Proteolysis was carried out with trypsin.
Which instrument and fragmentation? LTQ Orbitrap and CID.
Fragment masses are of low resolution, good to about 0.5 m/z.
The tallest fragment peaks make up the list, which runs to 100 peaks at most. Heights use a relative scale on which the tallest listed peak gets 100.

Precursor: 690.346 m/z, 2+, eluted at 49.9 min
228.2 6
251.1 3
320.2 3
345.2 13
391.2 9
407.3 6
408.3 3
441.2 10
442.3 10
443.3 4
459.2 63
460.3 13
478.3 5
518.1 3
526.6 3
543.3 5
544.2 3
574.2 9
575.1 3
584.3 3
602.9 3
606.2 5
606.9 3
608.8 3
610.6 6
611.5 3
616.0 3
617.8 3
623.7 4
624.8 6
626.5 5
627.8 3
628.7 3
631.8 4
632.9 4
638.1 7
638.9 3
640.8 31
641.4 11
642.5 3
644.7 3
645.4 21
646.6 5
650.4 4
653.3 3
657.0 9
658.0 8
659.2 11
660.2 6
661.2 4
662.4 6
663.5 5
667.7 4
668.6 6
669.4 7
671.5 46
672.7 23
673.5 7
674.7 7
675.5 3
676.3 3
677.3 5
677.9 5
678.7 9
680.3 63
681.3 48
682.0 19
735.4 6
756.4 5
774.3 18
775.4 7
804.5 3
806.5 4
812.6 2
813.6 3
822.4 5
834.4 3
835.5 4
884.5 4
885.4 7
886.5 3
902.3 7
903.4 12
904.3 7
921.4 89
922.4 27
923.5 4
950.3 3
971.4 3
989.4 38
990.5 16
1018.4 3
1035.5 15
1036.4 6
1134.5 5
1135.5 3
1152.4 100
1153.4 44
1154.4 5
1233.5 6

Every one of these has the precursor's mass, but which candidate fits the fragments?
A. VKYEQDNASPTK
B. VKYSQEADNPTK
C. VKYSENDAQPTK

Option B, VKYSQEADNPTK.

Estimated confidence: firm, 99%
Annotated peaks:
| m/z | ion |
|---|---|
| 228.2 | b2 |
| 345.2 | y3 |
| 391.2 | b3 |
| 441.2 | y4-H2O |
| 459.2 | y4 |
| 478.3 | b4 |
| 574.2 | y5 |
| 575.1 | y5 13C |
| 606.2 | b5 |
| 640.8 | y11(2+) |
| 645.4 | y6 |
| 646.6 | y6 13C |
| 735.4 | b6 |
| 756.4 | y7-H2O |
| 774.3 | y7 |
| 775.4 | y7 13C |
| 903.4 | b8-H2O |
| 921.4 | b8 |
| 922.4 | b8 13C |
| 989.4 | y9 |
| 990.5 | y9 13C |
| 1018.4 | b9-NH3 |
| 1035.5 | b9 |
| 1036.4 | b9 13C |
| 1134.5 | y10-H2O |
| 1152.4 | y10 |
| 1153.4 | y10 13C |
| 1233.5 | b11 |